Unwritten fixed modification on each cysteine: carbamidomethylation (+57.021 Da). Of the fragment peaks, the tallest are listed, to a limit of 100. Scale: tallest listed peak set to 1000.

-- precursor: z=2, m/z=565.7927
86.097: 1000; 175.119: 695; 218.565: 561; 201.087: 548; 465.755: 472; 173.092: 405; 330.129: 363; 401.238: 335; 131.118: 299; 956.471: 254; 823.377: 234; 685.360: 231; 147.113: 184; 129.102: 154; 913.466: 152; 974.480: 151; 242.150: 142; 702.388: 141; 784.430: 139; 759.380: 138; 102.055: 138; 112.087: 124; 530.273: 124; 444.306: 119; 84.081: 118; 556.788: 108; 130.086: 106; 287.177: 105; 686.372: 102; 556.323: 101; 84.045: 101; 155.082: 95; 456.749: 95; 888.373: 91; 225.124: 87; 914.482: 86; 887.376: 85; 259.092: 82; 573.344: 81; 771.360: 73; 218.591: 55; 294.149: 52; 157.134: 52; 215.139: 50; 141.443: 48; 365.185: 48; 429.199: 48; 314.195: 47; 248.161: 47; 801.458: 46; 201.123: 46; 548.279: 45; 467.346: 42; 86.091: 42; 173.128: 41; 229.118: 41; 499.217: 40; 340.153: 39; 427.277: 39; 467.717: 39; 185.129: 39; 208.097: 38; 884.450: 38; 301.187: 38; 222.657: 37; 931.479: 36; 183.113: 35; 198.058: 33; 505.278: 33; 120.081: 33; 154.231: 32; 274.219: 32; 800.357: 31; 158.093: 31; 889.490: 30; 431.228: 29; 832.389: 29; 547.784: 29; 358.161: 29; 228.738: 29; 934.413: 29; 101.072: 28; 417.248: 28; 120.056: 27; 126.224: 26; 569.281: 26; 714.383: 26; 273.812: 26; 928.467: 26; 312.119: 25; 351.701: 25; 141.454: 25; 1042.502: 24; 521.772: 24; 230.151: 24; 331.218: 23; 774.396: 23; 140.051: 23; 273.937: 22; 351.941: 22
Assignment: AEEVEEIRR 99%
Chemical formula: C46H79N15O18
Monoisotopic mass: 1129.5728 Da
Protein: Paramyosin, long form (Prm, P35415)
Location: 312-320
Measured neutral mass: 1129.571 Da
Order not shown by the fragments: none
Annotation: 84.045 (immonium E-H2O), 86.097 (immonium L/I), 102.055 (immonium E), 112.087 (immonium R-NH3), 158.093 (y1-NH3+), 173.092 (a2+), 175.119 (y1+), 201.087 (b2+), 201.123 (int. EV-CO), 229.118 (int. EV), 259.092 (int. EE), 287.177 (y4++), 312.119 (b3-H2O+), 314.195 (y2-NH3+), 330.129 (b3+), 331.218 (y2+), 340.153 (int. EEV-H2O), 351.701 (y5++), 358.161 (int. EEV), 401.238 (y6++), 427.277 (y3-NH3+), 429.199 (b4+), 444.306 (y3+), 456.749 (y7-H2O++), 465.755 (y7++), 530.273 (y8++), 556.323 (y4-NH3+), 556.788 (precursor-H2O++), 573.344 (y4+), 685.360 (y5-NH3+), 702.388 (y5+), 784.430 (y6-NH3+), 800.357 (b7+), 801.458 (y6+), 913.466 (y7-NH3+), 956.471 (b8+), 1042.502 (y8-NH3+)

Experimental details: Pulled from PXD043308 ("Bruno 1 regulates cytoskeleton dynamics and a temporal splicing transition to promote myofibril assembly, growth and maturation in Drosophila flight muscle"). The analysed material came from Drosophila melanogaster. The sample: material: flight muscle. Digestion enzyme: trypsin. Mass spectrometer Q Exactive HF, fragmentation HCD.